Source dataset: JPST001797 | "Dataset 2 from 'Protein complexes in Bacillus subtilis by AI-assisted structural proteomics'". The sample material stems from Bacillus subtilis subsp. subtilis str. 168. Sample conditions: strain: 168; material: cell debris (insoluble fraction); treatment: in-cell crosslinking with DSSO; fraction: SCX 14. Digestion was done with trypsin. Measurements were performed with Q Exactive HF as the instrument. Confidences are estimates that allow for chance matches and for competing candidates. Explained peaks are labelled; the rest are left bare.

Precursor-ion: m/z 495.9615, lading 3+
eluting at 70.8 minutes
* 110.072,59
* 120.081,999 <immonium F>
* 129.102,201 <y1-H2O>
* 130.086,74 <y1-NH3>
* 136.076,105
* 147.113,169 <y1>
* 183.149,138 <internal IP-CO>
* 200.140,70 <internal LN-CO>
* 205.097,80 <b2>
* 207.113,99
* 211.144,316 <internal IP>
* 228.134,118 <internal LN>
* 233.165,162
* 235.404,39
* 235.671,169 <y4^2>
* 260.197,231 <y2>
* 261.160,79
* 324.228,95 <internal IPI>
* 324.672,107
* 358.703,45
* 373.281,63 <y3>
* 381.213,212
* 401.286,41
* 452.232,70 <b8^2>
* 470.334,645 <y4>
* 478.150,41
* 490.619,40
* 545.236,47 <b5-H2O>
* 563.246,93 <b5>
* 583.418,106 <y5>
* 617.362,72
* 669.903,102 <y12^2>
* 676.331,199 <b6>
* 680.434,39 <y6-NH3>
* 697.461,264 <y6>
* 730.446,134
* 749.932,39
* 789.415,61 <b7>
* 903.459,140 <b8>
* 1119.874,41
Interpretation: FGDKDLLNIPIIK
Probability: 99%
Modifications: none; Formula: C70H116N16O19; Error: +1.6 ppm; Bond coverage: 10 of 12; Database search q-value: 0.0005; Neutral mass: 1484.863 Da